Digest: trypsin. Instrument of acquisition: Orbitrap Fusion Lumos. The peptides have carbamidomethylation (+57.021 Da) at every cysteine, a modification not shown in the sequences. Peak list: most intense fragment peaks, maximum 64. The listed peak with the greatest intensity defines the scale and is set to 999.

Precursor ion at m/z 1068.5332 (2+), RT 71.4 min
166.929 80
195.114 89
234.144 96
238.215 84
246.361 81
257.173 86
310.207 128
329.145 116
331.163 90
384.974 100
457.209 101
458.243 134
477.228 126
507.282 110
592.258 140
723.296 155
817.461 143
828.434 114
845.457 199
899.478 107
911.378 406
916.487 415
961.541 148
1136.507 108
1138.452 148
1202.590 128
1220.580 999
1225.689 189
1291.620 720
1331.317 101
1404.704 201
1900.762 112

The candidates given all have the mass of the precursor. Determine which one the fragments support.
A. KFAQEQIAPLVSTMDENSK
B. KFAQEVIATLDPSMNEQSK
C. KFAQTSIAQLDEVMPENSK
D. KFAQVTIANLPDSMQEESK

Option A. The number of matched b and y ions is 11 for A, 1 for B, 2 for C and 1 for D.

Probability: 99%
Identified fragments: 1220.580 y11 | 1291.620 y12 | 916.487 b8 | 911.378 y8 | 1404.704 y13 | 845.457 b7 | 1225.689 b11 | 723.296 y6 | 817.461 a7 | 592.258 y5 | 458.243 b4-NH3 | 477.228 y4 | 329.145 int. AQE | 828.434 b7-NH3 | 234.144 y2 | 331.163 y3-NH3